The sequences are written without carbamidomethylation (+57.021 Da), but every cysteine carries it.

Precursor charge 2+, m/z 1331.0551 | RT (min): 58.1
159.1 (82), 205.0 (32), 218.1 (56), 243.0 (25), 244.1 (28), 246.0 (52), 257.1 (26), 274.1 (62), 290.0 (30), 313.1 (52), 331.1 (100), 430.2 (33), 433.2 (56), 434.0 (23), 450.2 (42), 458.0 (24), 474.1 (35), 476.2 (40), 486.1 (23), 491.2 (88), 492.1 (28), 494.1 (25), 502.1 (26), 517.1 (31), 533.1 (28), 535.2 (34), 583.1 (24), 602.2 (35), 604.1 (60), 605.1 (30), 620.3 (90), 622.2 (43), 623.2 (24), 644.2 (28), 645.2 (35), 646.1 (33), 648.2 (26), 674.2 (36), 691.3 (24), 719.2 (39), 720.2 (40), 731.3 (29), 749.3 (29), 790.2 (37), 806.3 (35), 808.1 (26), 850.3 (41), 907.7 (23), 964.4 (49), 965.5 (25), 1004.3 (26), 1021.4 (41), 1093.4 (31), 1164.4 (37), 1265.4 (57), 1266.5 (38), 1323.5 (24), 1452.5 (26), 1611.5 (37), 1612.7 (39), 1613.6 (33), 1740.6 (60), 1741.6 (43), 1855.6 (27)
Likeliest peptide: none found
Observed mass: 2660.096 Da

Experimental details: The proteins underwent trypsin digestion. Tandem mass spectra were obtained by HCD. Fragment masses are of low resolution, good to about 0.5 m/z.